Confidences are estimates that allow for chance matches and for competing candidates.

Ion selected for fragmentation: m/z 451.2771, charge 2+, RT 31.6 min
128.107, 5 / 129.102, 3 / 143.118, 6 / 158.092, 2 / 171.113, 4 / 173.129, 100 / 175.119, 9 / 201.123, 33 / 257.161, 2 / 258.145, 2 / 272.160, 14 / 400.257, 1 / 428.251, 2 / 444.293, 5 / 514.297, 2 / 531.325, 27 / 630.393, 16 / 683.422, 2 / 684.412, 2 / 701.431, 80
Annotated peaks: 175.119: y1, 444.293: y4, 531.325: y5, 630.393: y6, 701.431: y7, 201.123: b2, 272.160: b3, 158.092: y1-NH3, 257.161: y2-NH3, 514.297: y5-NH3, 683.422: y7-H2O, 173.129: a2, 143.118: int(VA-CO), 171.113: int(VA), 258.145: int(AVS)
Interpretation: TVAVSGLVR, 0.99
Error: +0.4 ppm; Precursor neutral mass: 900.540 Da

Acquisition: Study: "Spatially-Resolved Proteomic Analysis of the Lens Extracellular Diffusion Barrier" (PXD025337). The origin of the sample is Bos taurus. Recorded for this sample: material: lens cortex (laser capture microdissected). Proteins were cut into peptides with trypsin. Instrument used: Q Exactive Plus. Fragmentation used: HCD.